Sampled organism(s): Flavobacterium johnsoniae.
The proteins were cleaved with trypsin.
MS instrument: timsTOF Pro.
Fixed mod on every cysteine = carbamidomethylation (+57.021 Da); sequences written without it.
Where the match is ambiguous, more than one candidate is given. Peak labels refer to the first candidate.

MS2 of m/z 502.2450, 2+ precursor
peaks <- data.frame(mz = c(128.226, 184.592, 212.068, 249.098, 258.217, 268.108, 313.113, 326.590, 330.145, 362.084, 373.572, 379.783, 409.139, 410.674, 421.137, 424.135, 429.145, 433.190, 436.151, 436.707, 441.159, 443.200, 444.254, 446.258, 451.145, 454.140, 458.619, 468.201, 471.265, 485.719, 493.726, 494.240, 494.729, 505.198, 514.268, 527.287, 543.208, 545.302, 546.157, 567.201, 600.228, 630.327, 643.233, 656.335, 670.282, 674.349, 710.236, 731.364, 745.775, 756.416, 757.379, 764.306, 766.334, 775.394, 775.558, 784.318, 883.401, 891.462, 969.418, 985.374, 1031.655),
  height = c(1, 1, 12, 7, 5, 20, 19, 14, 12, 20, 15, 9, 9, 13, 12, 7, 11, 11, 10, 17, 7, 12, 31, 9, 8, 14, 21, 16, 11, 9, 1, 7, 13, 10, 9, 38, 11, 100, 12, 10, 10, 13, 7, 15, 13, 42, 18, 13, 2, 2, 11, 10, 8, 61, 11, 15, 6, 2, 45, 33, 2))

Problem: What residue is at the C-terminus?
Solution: It is arginine (R).

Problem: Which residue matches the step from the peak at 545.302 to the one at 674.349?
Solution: gap=129.047; residue=glutamate (E); residue mass=129.043

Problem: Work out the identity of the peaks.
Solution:
y4: 444.25
y5 +T: 545.30
y6 +E: 674.35
y7 +T: 775.39
b3 +NNT: 330.15
y5-H2O: 527.29
y6-H2O: 656.34
y7-H2O: 757.38
y8-NH3^2+: 436.71
b2-NH3: 212.07
b3-NH3: 313.11
b5-NH3: 543.21
precursor-NH3^2+: 493.73
int TETT: 433.19

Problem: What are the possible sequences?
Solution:
* NNTETTAPR	0.99

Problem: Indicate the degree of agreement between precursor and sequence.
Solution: Theoretical m/z 502.2438; mass error +2.4 ppm.

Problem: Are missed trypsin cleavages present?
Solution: No missed cleavages.